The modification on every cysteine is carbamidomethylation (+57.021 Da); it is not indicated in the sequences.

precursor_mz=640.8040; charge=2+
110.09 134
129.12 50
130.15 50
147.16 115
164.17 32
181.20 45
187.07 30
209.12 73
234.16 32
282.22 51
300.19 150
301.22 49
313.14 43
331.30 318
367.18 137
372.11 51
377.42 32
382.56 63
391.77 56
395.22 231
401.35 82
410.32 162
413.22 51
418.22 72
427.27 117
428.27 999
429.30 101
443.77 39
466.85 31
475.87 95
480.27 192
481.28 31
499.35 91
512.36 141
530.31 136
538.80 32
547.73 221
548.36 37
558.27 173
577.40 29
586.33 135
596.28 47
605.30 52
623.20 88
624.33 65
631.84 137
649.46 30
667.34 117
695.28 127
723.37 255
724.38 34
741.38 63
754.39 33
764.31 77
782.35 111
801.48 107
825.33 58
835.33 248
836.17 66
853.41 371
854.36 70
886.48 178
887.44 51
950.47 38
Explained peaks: 147.16 -> y1 +K, 234.16 -> y2 +S, 331.30 -> y3 +P, 428.27 -> y4 +P, 499.35 -> y5 +A, 586.33 -> y6 +S, 723.37 -> y7 +H, 886.48 -> y8 +Y, 443.77 -> y8^2, 512.36 -> y9^2 +H, 547.73 -> y10^2 +A, 605.30 -> y11^2 +D, 187.07 -> b2 +AD, 395.22 -> b4 +AH, 558.27 -> b5 +Y, 695.28 -> b6 +H, 782.35 -> b7 +S, 853.41 -> b8 +A, 427.27 -> b8^2, 950.47 -> b9 +P, 475.87 -> b9^2, 129.12 -> y1-18, 313.14 -> y3-18, 410.32 -> y4-18, 764.31 -> b7-18, 835.33 -> b8-18, 367.18 -> a4, 530.31 -> a5, 667.34 -> a6, 754.39 -> a7, 631.84 -> prec-18^2, 110.09 -> immonium H, 429.30 -> y4 13C, 724.38 -> y7 13C, 836.17 -> b8-18 13C, 854.36 -> b8 13C, 887.44 -> y8 13C
What it could be: {"ADAHYHSAPPSK": "confident"}
Mods: none
Elemental formula: C56H81N17O18
Matched intensity: 77%
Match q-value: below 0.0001
Precursor neutral mass: 1279.593 Da

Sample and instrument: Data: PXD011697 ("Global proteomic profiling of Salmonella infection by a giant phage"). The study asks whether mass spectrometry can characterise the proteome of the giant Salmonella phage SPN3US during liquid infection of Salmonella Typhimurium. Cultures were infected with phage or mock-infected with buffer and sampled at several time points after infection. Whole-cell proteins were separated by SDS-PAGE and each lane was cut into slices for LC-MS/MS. The sample: organism: Salmonella enterica serovar Typhimurium; material: cells; medium: M9CA medium with glucose. Enzyme: trypsin. Data were collected on Orbitrap Fusion Lumos. Expect fragment mass errors of up to 0.5 m/z.